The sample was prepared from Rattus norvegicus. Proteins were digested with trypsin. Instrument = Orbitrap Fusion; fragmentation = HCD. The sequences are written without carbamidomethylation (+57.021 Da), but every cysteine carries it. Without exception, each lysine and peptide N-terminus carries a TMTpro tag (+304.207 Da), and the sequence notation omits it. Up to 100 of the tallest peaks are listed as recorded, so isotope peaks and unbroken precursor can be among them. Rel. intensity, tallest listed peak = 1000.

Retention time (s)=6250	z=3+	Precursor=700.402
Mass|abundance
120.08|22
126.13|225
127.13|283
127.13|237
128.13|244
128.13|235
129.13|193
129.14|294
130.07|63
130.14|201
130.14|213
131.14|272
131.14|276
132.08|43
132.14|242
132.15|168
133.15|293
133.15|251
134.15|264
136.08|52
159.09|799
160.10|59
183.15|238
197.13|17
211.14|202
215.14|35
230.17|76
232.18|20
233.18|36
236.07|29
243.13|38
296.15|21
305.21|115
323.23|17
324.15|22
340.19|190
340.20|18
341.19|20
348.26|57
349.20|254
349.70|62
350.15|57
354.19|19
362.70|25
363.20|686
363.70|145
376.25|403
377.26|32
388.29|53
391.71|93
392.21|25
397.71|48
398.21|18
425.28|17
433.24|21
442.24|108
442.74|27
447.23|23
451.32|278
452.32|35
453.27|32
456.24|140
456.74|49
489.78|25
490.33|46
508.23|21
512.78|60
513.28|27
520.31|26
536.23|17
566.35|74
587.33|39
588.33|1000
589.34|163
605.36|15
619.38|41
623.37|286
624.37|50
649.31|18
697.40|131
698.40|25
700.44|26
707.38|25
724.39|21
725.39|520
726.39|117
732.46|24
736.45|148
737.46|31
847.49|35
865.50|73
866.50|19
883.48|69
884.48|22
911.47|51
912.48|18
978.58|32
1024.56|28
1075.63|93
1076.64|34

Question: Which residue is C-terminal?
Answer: Lysine [K].

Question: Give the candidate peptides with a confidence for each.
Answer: APDHWLPLEIGDK 99%

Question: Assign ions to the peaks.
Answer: 126.13: reporter ion; 127.13: reporter ion; 127.13: reporter ion; 128.13: reporter ion; 128.13: reporter ion; 129.13: reporter ion; 129.14: reporter ion; 130.14: reporter ion; 130.14: reporter ion; 131.14: reporter ion; 131.14: reporter ion; 132.14: reporter ion; 132.15: reporter ion; 133.15: reporter ion; 133.15: reporter ion; 134.15: reporter ion; 159.09: W immonium; 160.10: W immonium M+1; 183.15: internal LP-CO; 211.14: internal LP; 215.14: internal LE-CO; 243.13: internal LE; 296.15: internal HW-CO; 305.21: intact tag; 324.15: internal HW; 340.19: internal PLE; 341.19: internal PLE M+1; 348.26: a1; 350.15: internal PDH; 354.19: b4-H2O 2+; 363.20: b4 2+; 363.70: b4 2+ M+1; 376.25: b1; 377.26: b1 M+1; 447.23: b5-H2O 2+; 451.32: y1; 452.32: y1 M+1; 453.27: internal LPLE; 456.24: b5 2+; 456.74: b5 2+ M+1; 512.78: b6 2+; 513.28: b6 2+ M+1; 536.23: internal PDHW; 566.35: y2; 588.33: b3; 589.34: b3 M+1; 605.36: y3-H2O; 623.37: y3; 624.37: y3 M+1; 649.31: internal PDHWL; 697.40: a4; 698.40: a4 M+1; 707.38: b4-H2O; 725.39: b4; 726.39: b4 M+1; 736.45: y4; 737.46: y4 M+1; 847.49: y5-H2O; 865.50: y5; 866.50: y5 M+1; 883.48: a5; 884.48: a5 M+1; 911.47: b5; 912.48: b5 M+1; 978.58: y6; 1024.56: b6; 1075.63: y7; 1076.64: y7 M+1

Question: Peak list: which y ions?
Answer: y1, y2, y3, y4, y5, y6 and y7.

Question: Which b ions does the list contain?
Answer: b1, b3, b4, b5 and b6.

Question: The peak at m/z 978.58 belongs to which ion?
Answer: Peak at m/z 978.58, assigned y6: the last 6 residues (LEIGDK), charge 1+.

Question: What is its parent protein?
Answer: Lipoyl amidotransferase LIPT1, mitochondrial (Lipt1, A0A8I5ZRJ8), residues 349 to 361.